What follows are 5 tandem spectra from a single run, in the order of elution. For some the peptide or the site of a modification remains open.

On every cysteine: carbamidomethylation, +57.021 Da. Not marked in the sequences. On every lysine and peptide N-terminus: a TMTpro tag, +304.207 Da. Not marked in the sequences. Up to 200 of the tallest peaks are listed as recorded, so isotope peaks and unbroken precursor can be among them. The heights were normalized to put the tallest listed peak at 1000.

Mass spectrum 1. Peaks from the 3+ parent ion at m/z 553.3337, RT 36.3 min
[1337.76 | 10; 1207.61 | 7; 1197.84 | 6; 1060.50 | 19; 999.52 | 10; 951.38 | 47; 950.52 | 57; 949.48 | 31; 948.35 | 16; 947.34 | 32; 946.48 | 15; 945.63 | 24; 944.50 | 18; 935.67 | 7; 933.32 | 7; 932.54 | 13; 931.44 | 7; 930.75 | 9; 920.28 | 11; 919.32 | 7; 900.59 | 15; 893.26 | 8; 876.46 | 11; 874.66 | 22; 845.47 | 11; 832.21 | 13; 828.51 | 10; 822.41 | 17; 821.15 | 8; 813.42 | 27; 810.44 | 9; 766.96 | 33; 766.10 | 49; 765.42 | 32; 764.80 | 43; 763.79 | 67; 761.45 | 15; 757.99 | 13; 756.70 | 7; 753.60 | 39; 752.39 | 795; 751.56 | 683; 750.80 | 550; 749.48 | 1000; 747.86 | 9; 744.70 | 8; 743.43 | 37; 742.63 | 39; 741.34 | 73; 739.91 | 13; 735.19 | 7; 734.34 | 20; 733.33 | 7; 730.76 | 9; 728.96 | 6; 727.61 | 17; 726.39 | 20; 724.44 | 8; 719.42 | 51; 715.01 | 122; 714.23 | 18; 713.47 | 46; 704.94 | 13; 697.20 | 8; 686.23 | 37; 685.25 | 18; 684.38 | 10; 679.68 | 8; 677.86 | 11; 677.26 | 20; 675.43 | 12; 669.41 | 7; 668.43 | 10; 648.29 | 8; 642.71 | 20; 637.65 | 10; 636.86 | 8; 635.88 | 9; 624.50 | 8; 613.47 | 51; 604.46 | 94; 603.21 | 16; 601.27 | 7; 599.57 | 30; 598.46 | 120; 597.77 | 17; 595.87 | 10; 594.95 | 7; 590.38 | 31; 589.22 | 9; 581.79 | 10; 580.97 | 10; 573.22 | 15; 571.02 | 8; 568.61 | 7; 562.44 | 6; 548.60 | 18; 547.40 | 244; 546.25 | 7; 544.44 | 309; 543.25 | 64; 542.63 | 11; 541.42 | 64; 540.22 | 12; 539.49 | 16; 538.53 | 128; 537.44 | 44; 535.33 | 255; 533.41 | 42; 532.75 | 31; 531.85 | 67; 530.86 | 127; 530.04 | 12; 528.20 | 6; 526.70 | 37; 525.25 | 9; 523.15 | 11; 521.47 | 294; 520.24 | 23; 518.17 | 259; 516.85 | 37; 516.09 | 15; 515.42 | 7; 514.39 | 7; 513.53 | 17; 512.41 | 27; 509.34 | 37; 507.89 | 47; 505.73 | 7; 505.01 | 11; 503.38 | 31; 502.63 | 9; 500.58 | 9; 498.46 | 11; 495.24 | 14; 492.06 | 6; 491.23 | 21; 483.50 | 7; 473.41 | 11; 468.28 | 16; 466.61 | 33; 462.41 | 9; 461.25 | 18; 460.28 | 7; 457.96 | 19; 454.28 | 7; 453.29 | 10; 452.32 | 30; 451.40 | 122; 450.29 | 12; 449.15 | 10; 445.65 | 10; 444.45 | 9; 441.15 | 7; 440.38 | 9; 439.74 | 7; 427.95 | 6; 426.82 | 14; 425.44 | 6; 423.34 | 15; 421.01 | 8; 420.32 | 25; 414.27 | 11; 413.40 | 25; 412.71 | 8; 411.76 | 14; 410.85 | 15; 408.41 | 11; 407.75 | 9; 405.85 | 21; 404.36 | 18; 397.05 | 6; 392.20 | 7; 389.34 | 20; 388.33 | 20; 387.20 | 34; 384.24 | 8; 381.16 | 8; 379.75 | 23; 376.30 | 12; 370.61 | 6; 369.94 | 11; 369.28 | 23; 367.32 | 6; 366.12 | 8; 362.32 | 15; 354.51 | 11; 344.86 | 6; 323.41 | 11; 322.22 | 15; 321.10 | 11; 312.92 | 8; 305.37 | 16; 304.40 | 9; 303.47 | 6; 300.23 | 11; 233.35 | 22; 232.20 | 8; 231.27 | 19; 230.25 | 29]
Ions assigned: 451.40 y1, 598.46 y2, 726.39 y3, 813.42 y4, 379.75 b4++, 530.86 b7++, 604.46 b8++, 541.42 b2-NH3, 547.40 precursor-H2O+++, 452.32 y1 M+1
Proposed peptides: {"RPTVSSQFK": 0.60, "another sequence or form": 0.40}

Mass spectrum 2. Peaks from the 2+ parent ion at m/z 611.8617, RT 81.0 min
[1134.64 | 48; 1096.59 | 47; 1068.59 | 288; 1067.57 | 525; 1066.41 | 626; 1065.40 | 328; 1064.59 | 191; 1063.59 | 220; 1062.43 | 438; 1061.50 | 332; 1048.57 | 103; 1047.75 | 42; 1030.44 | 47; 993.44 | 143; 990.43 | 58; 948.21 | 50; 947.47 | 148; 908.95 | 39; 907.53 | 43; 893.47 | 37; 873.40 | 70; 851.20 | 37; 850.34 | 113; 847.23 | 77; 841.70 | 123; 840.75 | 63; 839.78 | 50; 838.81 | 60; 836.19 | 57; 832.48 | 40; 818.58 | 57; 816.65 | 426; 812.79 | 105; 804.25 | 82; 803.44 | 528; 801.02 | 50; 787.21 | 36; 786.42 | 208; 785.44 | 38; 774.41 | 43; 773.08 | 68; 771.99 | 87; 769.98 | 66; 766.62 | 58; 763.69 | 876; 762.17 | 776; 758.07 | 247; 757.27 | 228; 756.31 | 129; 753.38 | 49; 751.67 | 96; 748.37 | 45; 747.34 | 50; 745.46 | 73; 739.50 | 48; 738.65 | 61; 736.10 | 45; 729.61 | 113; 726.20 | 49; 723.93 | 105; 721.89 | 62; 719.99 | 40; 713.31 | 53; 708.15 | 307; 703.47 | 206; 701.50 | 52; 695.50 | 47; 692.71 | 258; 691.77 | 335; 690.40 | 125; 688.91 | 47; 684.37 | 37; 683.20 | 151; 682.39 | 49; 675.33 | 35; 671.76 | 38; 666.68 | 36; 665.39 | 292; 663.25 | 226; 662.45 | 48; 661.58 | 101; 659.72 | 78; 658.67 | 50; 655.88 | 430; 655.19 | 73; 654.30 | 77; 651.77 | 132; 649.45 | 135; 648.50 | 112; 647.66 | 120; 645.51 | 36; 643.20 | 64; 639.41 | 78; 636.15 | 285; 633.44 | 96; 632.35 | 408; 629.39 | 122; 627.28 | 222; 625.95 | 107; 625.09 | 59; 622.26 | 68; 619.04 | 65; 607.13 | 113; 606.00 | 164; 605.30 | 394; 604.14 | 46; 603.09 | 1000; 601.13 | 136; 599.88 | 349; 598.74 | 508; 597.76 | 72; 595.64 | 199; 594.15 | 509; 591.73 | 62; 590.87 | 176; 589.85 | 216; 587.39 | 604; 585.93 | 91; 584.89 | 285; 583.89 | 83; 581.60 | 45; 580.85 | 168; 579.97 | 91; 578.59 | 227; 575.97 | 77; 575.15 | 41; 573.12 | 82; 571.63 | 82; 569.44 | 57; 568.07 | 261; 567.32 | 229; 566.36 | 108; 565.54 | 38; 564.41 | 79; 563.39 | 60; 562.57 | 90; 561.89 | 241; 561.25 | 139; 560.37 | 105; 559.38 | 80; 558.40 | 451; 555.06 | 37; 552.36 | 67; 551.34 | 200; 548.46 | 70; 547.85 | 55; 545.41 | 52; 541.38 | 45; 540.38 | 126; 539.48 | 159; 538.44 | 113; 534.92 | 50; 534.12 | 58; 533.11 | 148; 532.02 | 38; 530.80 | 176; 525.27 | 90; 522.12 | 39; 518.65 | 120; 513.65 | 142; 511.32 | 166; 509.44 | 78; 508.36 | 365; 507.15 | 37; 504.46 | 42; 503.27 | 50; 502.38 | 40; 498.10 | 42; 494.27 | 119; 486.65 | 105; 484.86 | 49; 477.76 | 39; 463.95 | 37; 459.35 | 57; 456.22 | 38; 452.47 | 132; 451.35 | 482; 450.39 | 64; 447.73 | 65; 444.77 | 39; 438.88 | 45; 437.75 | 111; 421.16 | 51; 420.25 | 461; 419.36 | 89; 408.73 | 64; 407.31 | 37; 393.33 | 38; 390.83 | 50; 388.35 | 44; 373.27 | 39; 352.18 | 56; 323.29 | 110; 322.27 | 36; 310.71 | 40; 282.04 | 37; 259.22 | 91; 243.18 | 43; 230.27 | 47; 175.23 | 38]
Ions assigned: 175.23 y1, 407.31 y3, 690.40 y6, 803.44 y7, 420.25 b1, 632.35 b3, 703.47 b4, 816.65 b5, 947.47 b6, 1048.57 b7, 785.44 y7-H2O, 603.09 precursor-H2O++, 421.16 b1 M+1, 633.44 b3 M+1, 804.25 y7 M+1
Proposed peptides: {"DIVALMTR": 0.90}

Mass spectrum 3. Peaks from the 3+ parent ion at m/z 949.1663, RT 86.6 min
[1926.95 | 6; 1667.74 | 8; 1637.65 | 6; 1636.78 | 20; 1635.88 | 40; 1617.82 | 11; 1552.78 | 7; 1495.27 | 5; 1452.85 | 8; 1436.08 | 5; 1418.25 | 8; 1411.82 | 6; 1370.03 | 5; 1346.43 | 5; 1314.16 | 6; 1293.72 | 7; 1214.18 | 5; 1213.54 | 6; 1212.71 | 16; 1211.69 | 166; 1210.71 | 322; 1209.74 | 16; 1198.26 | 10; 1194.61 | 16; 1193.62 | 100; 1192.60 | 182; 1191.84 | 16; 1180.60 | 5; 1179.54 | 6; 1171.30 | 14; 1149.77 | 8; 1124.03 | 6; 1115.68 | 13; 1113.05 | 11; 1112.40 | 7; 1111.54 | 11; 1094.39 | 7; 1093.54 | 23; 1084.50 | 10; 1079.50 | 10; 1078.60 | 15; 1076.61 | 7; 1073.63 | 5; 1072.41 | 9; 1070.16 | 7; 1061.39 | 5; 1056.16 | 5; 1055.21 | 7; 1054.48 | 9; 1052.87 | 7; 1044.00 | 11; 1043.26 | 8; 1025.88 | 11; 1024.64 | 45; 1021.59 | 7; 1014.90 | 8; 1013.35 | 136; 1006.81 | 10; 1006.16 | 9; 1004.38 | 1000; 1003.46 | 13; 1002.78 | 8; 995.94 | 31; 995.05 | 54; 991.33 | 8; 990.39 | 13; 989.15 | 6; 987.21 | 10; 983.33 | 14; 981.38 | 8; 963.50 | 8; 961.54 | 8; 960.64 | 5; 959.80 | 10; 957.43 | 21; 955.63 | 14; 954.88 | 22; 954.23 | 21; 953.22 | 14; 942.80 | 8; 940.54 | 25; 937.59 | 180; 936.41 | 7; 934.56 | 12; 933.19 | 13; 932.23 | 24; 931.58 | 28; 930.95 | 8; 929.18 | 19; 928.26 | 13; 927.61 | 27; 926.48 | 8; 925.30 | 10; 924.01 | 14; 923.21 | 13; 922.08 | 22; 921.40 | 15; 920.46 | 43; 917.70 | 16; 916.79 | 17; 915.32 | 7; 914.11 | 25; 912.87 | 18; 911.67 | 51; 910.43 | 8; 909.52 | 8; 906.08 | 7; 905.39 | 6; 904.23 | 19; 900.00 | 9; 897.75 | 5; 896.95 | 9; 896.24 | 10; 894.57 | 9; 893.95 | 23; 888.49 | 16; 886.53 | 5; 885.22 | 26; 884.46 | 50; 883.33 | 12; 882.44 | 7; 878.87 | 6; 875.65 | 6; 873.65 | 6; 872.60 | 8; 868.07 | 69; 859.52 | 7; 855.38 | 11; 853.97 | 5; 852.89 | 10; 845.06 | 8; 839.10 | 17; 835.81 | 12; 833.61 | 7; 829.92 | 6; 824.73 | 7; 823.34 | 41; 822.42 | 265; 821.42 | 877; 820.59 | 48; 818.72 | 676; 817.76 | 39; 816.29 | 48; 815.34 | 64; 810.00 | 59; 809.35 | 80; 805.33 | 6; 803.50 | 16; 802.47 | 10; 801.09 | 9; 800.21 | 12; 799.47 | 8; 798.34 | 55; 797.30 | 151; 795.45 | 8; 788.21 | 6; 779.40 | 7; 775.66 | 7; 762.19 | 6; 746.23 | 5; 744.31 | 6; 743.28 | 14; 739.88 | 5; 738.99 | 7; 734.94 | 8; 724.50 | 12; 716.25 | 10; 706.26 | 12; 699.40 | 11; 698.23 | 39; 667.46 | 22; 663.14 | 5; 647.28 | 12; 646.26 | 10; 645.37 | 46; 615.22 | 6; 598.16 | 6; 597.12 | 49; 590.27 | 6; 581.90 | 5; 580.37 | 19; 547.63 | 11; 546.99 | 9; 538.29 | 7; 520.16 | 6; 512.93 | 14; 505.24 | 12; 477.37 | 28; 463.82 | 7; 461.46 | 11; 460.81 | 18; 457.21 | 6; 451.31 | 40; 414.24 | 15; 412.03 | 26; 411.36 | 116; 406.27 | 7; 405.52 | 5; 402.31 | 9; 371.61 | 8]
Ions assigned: 451.31 y1, 821.42 y4, 411.36 y4++, 820.59 y12++, 818.72 b12++, 1013.35 b16++, 1192.60 y8-NH3, 931.58 b6-H2O, 810.00 b12-H2O++, 1004.38 b16-H2O++, 822.42 y4 M+1, 1193.62 y8-NH3 M+1
Proposed peptides: {"EIMTLGQENQTSSVSDDRVK": 0.65, "another sequence or form": 0.35}

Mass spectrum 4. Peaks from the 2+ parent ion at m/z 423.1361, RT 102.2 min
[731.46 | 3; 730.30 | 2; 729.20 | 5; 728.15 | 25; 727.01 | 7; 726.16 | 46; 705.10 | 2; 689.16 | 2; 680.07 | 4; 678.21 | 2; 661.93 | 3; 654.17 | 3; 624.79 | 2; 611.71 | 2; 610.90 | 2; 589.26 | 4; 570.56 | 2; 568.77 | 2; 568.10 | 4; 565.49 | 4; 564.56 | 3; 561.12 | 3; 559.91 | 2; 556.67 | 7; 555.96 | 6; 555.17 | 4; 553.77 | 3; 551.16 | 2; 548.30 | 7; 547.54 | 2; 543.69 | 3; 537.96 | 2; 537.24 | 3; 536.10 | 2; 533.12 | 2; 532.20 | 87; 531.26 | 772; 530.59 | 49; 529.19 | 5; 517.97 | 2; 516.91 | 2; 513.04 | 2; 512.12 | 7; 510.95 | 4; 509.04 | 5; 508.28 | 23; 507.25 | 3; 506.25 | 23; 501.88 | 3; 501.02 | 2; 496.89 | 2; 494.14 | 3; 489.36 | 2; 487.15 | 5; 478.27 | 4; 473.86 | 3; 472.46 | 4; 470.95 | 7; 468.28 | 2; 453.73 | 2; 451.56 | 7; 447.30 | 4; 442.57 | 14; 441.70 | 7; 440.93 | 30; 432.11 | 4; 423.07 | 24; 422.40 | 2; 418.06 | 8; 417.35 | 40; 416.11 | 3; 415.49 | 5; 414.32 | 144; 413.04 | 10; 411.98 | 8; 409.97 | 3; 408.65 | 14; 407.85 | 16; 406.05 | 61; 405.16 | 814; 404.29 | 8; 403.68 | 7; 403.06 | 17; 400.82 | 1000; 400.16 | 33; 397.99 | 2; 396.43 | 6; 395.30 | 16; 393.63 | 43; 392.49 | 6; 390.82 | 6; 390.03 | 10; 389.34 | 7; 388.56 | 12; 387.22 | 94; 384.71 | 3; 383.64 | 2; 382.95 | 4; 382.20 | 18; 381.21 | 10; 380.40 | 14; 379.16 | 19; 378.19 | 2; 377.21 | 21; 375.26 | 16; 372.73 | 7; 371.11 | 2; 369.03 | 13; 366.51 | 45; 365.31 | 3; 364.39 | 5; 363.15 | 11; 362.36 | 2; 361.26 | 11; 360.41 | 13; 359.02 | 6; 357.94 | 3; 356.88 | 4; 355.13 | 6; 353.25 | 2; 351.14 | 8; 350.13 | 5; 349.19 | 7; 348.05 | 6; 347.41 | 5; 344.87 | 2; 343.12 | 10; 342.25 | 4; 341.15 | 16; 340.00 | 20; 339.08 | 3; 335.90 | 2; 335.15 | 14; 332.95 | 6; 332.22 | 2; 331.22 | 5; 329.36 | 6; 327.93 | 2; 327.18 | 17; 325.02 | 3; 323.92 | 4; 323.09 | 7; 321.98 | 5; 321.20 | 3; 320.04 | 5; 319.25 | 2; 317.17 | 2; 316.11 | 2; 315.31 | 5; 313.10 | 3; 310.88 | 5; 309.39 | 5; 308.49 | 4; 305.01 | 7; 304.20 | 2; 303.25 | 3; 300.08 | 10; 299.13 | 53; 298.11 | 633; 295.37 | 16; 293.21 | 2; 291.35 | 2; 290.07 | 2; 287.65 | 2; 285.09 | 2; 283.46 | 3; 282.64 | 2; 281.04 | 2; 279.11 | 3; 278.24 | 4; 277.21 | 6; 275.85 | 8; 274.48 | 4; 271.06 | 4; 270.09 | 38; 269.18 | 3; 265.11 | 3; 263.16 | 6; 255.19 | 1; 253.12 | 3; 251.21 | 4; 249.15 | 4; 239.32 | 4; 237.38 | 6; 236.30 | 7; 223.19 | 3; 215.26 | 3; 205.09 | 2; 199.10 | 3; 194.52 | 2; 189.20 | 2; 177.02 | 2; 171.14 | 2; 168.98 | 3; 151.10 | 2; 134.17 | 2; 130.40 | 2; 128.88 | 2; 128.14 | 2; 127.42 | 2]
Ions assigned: no assignments
Proposed peptides: no confident match

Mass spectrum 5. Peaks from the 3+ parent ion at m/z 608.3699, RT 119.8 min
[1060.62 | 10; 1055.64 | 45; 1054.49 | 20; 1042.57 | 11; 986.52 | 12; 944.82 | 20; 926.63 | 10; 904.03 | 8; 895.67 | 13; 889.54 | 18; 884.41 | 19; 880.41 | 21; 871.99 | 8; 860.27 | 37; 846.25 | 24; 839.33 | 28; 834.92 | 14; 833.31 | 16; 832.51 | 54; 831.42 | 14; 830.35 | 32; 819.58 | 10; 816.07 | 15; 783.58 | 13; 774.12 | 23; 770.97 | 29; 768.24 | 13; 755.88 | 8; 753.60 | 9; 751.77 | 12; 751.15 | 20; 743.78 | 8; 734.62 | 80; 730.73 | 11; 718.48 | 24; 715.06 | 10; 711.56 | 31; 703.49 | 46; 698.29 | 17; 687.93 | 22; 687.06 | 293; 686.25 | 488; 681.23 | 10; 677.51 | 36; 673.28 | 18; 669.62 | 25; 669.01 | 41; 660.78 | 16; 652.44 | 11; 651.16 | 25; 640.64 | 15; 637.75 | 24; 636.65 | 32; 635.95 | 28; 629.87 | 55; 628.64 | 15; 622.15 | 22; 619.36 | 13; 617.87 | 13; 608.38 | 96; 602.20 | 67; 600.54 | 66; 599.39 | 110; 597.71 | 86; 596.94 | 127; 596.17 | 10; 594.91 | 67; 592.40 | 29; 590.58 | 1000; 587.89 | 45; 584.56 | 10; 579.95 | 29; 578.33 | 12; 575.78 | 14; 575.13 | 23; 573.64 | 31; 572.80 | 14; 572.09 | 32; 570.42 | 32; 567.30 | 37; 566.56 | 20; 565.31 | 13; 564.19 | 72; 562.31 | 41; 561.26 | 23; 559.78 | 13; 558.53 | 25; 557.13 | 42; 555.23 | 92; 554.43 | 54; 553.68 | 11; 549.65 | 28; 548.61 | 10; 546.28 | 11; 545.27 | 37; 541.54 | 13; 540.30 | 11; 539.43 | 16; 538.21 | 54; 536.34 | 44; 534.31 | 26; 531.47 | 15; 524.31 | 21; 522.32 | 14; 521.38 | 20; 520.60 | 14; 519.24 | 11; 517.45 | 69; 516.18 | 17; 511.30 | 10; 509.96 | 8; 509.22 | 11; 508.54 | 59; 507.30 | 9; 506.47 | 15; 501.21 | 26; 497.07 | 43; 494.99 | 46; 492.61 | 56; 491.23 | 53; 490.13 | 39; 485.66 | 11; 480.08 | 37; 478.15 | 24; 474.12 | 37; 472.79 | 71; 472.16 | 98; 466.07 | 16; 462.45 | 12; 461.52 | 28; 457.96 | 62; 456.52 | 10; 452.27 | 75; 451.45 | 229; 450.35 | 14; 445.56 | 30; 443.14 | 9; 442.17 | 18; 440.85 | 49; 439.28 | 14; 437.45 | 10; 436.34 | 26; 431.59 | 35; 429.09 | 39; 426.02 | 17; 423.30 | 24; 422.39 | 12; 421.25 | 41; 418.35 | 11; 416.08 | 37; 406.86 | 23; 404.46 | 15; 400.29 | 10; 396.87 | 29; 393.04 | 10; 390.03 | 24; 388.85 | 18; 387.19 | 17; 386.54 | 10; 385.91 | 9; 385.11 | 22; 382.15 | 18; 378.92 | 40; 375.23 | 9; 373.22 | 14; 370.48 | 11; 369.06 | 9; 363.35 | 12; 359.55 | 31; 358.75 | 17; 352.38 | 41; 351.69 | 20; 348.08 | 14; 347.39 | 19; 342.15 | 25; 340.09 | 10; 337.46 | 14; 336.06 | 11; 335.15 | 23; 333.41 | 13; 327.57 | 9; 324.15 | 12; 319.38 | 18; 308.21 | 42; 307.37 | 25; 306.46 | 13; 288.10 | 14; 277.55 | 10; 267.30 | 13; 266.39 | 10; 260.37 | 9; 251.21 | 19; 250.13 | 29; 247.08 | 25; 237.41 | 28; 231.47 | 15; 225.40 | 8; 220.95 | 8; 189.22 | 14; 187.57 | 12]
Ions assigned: no assignments
Proposed peptides: no confident match

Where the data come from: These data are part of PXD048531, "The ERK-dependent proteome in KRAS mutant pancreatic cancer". Organism of origin: Homo sapiens. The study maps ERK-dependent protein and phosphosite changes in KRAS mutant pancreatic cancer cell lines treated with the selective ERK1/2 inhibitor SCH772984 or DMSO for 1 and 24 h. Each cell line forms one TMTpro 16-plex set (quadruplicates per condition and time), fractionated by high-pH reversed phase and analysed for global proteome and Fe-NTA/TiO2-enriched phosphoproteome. Sample conditions: material: cultured cells; health: pancreatic ductal adenocarcinoma (KRAS mutant); extract: total peptides (global proteome); multiplexed conditions: SCH772984 1 uM vs vehicle (DMSO), 1 h and 24 h; fraction: 16. Digestion protease: trypsin. MS/MS on Orbitrap Fusion Lumos, fragmentation by CID. Fragment tolerance: 0.5 m/z.